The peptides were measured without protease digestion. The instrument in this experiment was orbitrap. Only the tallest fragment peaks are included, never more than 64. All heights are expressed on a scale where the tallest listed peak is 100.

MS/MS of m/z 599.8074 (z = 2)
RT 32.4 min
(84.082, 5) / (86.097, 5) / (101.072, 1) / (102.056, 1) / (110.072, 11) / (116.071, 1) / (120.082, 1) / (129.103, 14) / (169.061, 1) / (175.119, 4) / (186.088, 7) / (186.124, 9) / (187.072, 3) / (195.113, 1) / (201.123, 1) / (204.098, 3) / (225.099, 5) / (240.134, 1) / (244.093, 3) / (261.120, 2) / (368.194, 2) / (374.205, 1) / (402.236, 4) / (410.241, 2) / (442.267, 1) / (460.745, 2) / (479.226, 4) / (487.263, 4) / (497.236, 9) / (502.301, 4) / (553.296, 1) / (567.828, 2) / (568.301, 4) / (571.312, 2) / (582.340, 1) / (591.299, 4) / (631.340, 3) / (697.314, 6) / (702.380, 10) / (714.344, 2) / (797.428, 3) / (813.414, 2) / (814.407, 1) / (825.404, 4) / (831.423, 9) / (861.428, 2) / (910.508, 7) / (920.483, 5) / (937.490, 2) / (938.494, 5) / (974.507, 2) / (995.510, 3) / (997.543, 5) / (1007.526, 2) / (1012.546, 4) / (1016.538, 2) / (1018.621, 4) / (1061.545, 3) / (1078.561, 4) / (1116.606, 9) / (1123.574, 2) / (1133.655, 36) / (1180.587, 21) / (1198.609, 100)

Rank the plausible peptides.
[Gln->pyro-Glu]-QAGKEAEKLGQG
ID confidence: confident

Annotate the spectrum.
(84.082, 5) [Imm-K-NH3] / (86.097, 5) [Imm-L/I] / (101.072, 1) [Imm-Q] / (102.056, 1) [Imm-E] / (110.072, 11) [none] / (116.071, 1) [none] / (120.082, 1) [none] / (129.103, 14) [none] / (169.061, 1) [none] / (175.119, 4) [none] / (186.088, 7) [y2-H2O+] / (186.124, 9) [none] / (187.072, 3) [y2-NH3+] / (195.113, 1) [none] / (201.123, 1) [none] / (204.098, 3) [y2+] / (225.099, 5) [none] / (240.134, 1) [none] / (244.093, 3) [y3-NH3+] / (261.120, 2) [y3+] / (368.194, 2) [b4+] / (374.205, 1) [y4+] / (402.236, 4) [none] / (410.241, 2) [none] / (442.267, 1) [internal AEKL] / (460.745, 2) [b9-H2O++] / (479.226, 4) [b5-H2O+] / (487.263, 4) [none] / (497.236, 9) [b5+] / (502.301, 4) [y5+] / (553.296, 1) [none] / (567.828, 2) [none] / (568.301, 4) [none] / (571.312, 2) [none] / (582.340, 1) [none] / (591.299, 4) [prec-NH3++] / (631.340, 3) [y6+] / (697.314, 6) [b7+] / (702.380, 10) [y7+] / (714.344, 2) [none] / (797.428, 3) [none] / (813.414, 2) [y8-H2O+] / (814.407, 1) [none] / (825.404, 4) [b8+] / (831.423, 9) [y8+] / (861.428, 2) [none] / (910.508, 7) [none] / (920.483, 5) [b9-H2O+] / (937.490, 2) [none] / (938.494, 5) [b9+] / (974.507, 2) [none] / (995.510, 3) [b10+] / (997.543, 5) [none] / (1007.526, 2) [none] / (1012.546, 4) [none] / (1016.538, 2) [y10+] / (1018.621, 4) [none] / (1061.545, 3) [none] / (1078.561, 4) [none] / (1116.606, 9) [none] / (1123.574, 2) [b11+] / (1133.655, 36) [none] / (1180.587, 21) [none] / (1198.609, 100) [prec+]

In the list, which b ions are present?
b4, b5, b7, b8, b9, b10 and b11.

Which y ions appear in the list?
y2, y3, y4, y5, y6, y7, y8 and y10.

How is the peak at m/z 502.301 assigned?
m/z 502.301 corresponds to y5+, i.e. the last 5 residues (KLGQG), charge 1+.

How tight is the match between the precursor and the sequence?
The calculated value is m/z 599.8068, and the resulting error is +1.1 ppm.